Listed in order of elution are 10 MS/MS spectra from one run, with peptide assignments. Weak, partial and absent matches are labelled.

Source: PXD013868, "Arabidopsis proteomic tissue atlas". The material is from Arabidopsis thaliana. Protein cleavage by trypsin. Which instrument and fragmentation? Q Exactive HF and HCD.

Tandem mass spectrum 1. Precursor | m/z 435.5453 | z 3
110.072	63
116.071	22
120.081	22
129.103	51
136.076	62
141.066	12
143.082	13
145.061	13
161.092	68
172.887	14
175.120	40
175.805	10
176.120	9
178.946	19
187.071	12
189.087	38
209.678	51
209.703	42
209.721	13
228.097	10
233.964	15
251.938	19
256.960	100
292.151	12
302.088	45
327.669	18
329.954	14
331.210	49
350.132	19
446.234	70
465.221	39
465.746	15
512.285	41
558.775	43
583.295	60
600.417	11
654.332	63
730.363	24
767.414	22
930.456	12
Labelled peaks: 446.234 = y4, 161.092 = a2, 110.072 = immonium H, 654.332 = y6, 136.076 = immonium Y, 583.295 = y5, 331.210 = y3, 558.775 = y10^2, 175.120 = y1, 189.087 = b2, 767.414 = y7, 350.132 = int(GEY), 327.669 = y6^2, 465.746 = y8^2, 145.061 = int(SG), 187.071 = int(GE), 292.151 = y5^2, 228.097 = b3-H2O
ID: TSGEYLAHN[Deamidated]GVR (0.99)
Observed mass: 1303.614 Da

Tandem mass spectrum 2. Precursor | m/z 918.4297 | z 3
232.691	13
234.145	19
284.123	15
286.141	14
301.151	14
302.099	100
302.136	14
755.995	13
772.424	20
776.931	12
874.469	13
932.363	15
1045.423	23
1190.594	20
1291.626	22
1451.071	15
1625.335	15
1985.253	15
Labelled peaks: 1045.423 = b8, 1291.626 = y12, 772.424 = y7, 1190.594 = y11, 234.145 = y2, 284.123 = int(VDS-H2O), 932.363 = b7, 302.136 = int(VDS)
ID: REC[Carbamidomethyl]QQDDIVDSLTTSETPNEVVSK isolated at M+3 (0.90)
Protein: Oleoyl-acyl carrier protein thioesterase 2, chloroplastic (FATA2, Q9SV64); Observed mass: 2752.267 Da (M+3 peak)

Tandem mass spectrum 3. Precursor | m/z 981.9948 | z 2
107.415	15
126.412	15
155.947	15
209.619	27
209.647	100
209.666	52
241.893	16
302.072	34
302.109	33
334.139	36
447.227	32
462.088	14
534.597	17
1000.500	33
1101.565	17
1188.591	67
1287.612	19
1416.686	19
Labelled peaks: 1188.591 = y10, 334.139 = b3, 1000.500 = y8, 447.227 = b4, 1416.686 = y12, 1101.565 = y9
ID: FDALVEVSTPNEEDRLK isolated at M+1 (0.90)
Observed mass: 1961.975 Da (M+1 peak)

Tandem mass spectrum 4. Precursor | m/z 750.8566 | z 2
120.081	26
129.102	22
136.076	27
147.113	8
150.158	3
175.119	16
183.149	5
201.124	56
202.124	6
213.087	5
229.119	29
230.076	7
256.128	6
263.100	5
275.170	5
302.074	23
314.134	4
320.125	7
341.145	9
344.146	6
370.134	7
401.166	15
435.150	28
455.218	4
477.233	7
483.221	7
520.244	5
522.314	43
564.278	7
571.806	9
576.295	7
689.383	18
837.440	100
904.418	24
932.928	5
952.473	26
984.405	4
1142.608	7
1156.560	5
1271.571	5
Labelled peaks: 837.440 = y7, 201.124 = a2, 522.314 = y4, 229.119 = b2, 435.150 = int(DGFD), 952.473 = y8, 120.081 = immonium F, 175.119 = y1, 401.166 = b4, 320.125 = int(DGF), 344.146 = b3, 1156.560 = y10, 213.087 = int(DP), 1271.571 = y11
ID: DIDGFDPSMPHIR isolated at M+1 (0.99)
Observed mass: 1499.699 Da (M+1 peak)

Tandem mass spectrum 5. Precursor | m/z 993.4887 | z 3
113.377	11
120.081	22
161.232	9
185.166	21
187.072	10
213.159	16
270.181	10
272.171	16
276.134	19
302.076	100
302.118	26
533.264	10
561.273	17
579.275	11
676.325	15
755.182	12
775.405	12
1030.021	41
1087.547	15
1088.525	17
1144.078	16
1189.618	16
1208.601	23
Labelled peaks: 1030.021 = y20^2, 1208.601 = y23^2, 120.081 = immonium F, 561.273 = b5, 1144.078 = y22^2, 1189.618 = y11, 272.171 = y2, 1087.547 = y21^2, 187.072 = b2
ID: GEFQVEIDPVDSGTVDVSAEITSNSKPR isolated at M+2 (0.90)
Observed mass: 2977.444 Da (M+2 peak)

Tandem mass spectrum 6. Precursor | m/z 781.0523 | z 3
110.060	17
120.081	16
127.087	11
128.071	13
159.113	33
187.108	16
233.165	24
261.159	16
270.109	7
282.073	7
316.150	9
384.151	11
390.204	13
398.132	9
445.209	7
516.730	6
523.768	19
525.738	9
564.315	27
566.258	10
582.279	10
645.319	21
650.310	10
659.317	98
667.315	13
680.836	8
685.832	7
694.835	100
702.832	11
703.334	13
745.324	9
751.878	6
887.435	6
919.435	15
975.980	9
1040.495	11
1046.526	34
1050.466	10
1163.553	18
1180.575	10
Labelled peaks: 233.165 = a2, 261.159 = b2, 120.081 = immonium F, 919.435 = y17^2, 390.204 = b3, 1040.495 = y19^2, 975.980 = y18^2, 887.435 = y17-CH4SO^2
ID: IFEISDVVM[Oxidation]LDESKDVGASNR isolated at M+1 (0.60); else something unlisted (0.40)
Observed mass: 2340.135 Da (M+1 peak)

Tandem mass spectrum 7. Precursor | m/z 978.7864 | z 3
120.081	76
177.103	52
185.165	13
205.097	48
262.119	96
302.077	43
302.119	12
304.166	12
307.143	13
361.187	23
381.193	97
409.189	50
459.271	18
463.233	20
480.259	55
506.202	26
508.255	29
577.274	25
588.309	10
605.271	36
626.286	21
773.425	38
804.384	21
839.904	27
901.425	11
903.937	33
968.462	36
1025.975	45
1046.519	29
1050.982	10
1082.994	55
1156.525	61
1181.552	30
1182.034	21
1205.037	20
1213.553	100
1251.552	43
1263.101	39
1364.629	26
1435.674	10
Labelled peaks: 1213.553 = y23^2, 381.193 = a4, 262.119 = b3, 120.081 = immonium F, 1156.525 = y22^2, 1082.994 = y21^2, 480.259 = a5, 177.103 = a2, 409.189 = b4, 205.097 = b2, 1025.975 = y20^2, 1251.552 = y11, 1263.101 = y24^2, 773.425 = y7, 968.462 = y19^2, 605.271 = b6-NH3, 903.937 = y18^2, 1181.552 = y23-CH4SO^2, 508.255 = b5, 839.904 = y16^2, 1364.629 = y12, 361.187 = int(FVN), 626.286 = y11^2, 804.384 = y15^2, 1205.037 = y23-NH3^2, 459.271 = y4, 304.166 = int(GFV), 588.309 = y5, 1435.674 = y13
ID: GFGFVNFNDEGAATAAISEM[Oxidation]DGKELNGR isolated at M+1 (0.99)
Observed mass: 2933.337 Da (M+1 peak)

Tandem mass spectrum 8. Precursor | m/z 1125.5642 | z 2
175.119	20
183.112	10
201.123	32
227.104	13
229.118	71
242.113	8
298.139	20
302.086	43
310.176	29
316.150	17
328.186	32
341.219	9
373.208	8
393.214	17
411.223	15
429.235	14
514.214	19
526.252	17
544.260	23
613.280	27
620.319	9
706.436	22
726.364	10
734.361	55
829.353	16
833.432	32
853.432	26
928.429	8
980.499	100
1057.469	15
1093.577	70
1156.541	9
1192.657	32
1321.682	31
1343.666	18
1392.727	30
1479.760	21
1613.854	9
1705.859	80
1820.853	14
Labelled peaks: 980.499 = y8, 1705.859 = y15, 229.118 = b2, 1093.577 = y9, 734.361 = y6, 833.432 = y7, 1192.657 = y10, 201.123 = a2, 328.186 = b3, 1321.682 = y11, 1392.727 = y12, 310.176 = b3-H2O, 613.280 = int(PESAEV), 853.432 = y15^2, 544.260 = b5, 1479.760 = y13, 175.119 = y1, 298.139 = int(VTD-H2O), 514.214 = int(PESAE), 316.150 = int(VTD), 526.252 = b5-H2O, 411.223 = b4-H2O, 1057.469 = b10, 429.235 = b4, 227.104 = int(PE), 620.319 = y5, 1156.541 = b11, 928.429 = b9
ID: EVVTDPESAEVIFVNTC[Carbamidomethyl]AIR isolated at M+1 (0.99)
Observed mass: 2249.114 Da (M+1 peak)

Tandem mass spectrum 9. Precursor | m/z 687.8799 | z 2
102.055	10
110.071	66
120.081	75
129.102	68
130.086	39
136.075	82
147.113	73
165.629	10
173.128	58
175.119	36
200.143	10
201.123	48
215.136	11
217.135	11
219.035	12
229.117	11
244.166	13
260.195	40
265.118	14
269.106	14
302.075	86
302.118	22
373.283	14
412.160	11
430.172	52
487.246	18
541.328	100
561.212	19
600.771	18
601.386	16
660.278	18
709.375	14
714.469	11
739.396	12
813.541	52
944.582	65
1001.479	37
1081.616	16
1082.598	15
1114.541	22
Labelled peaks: 541.328 = y9^2, 136.075 = immonium Y, 147.113 = y1, 129.102 = y1-H2O, 110.071 = immonium H, 944.582 = y8, 430.172 = b3, 813.541 = y7, 201.123 = int(LD-CO), 260.195 = y2, 130.086 = y1-NH3, 1001.479 = b8, 1114.541 = b9, 561.212 = b4, 660.278 = b5, 601.386 = y5, 269.106 = int(HM), 265.118 = a2, 373.283 = y3, 412.160 = b3-H2O, 714.469 = y6, 229.117 = int(LD), 102.055 = immonium E
ID: YEHMVLLDLIK isolated at M+1 (0.99)
Observed mass: 1373.745 Da (M+1 peak)

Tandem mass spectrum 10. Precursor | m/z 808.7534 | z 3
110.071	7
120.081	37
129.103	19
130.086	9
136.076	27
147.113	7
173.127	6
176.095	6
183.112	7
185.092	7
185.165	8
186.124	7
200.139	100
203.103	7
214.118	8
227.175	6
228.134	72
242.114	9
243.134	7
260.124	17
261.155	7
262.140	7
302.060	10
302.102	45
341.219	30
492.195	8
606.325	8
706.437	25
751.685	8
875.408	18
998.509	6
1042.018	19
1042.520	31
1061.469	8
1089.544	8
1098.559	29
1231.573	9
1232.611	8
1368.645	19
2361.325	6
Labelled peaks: 200.139 = a2, 228.134 = b2, 1042.520 = y20^2 iso1, 341.219 = b3, 1098.559 = y21^2, 129.103 = y1-H2O, 1042.018 = y20^2, 1368.645 = y13, 875.408 = y8, 1231.573 = y12, 130.086 = y1-NH3, 1061.469 = y10, 214.118 = int(VN), 492.195 = y4, 1089.544 = y21-H2O^2, 147.113 = y1, 186.124 = int(VN-CO), 110.071 = immonium H, 262.140 = y2, 998.509 = y19^2, 227.175 = int(LL)
ID: NLLSTQATLIHGLADGVNIDDDK isolated at M+1 (0.90)
Observed mass: 2423.238 Da (M+1 peak)